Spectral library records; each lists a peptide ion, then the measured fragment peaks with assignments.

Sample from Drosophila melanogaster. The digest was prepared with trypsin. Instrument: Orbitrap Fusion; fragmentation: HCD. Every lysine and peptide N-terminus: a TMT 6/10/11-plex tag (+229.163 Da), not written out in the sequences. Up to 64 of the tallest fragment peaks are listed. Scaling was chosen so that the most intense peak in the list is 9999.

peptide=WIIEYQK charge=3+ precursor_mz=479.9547
mz 136.076 | I 6327 | assignment Y immonium
mz 147.044 | I 251
mz 173.149 | I 175
mz 175.156 | I 122
mz 176.160 | I 370
mz 181.097 | I 456
mz 188.159 | I 119
mz 198.128 | I 233
mz 202.086 | I 110
mz 230.170 | I 3562 | assignment intact tag
mz 243.134 | I 112 | assignment internal IE
mz 243.665 | I 581
mz 244.157 | I 637 | assignment y2-NH3++
mz 247.107 | I 843
mz 248.181 | I 100
mz 251.173 | I 818
mz 252.671 | I 103 | assignment y2++
mz 265.118 | I 350
mz 275.102 | I 228
mz 292.129 | I 243 | assignment internal YQ
mz 304.218 | I 226
mz 330.270 | I 110
mz 331.254 | I 168
mz 359.249 | I 143 | assignment y1-NH3
mz 372.280 | I 136
mz 375.271 | I 130
mz 376.275 | I 6952 | assignment y1
mz 388.254 | I 1193 | assignment a1
mz 400.275 | I 110
mz 415.247 | I 120
mz 415.265 | I 183
mz 416.249 | I 6459 | assignment b1
mz 433.276 | I 339
mz 486.324 | I 424 | assignment y2-H2O
mz 487.307 | I 3134 | assignment y2-NH3
mz 501.338 | I 1473 | assignment a2
mz 504.334 | I 4672 | assignment y2
mz 528.330 | I 162
mz 528.349 | I 260
mz 529.333 | I 9999 | assignment b2
mz 614.422 | I 589 | assignment a3
mz 632.360 | I 280
mz 641.438 | I 130
mz 642.417 | I 4333 | assignment b3
mz 650.369 | I 178 | assignment y3-NH3
mz 667.397 | I 2430 | assignment y3
mz 743.465 | I 861 | assignment a4
mz 761.403 | I 230
mz 771.460 | I 3991 | assignment b4
mz 778.429 | I 743 | assignment y4-H2O
mz 796.440 | I 777 | assignment y4
mz 906.528 | I 129
Posterior probability: 0.99